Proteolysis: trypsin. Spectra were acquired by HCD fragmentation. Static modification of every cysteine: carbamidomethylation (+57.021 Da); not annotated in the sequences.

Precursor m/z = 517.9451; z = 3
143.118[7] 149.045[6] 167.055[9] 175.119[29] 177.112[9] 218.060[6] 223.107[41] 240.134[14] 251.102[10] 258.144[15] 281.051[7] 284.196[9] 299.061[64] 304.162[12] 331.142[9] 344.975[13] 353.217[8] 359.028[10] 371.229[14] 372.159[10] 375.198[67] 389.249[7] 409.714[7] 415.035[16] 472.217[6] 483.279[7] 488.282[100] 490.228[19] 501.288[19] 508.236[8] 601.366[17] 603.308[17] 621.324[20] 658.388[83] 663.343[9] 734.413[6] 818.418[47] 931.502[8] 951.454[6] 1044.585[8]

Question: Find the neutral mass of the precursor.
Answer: 1550.813 Da, which is the difference m/z − 1.00728 multiplied by 3.

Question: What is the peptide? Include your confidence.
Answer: (+42.01)-SYSKLLCGLLAER
Estimated probability: 0.99

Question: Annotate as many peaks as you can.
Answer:
y1+	175.119
CG internal	218.060
YS-CO internal	223.107
YS internal	251.102
GLL internal	284.196
y2+	304.162
LCG internal	331.142
y3+	375.198
y7++	409.714
y4+	488.282
b4-H2O+	490.228
b4+	508.236
y5+	601.366
b5-H2O+	603.308
b5+	621.324
y6+	658.388
b6+	734.413
y7+	818.418
y8+	931.502
b8+	951.454
y9+	1044.585

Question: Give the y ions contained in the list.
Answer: y1, y2, y3, y4, y5, y6, y7, y8 and y9.

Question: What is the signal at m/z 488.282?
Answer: m/z 488.282: y4+, the last 4 residues (LAER), charge 1+.

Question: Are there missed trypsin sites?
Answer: 1 (after K4).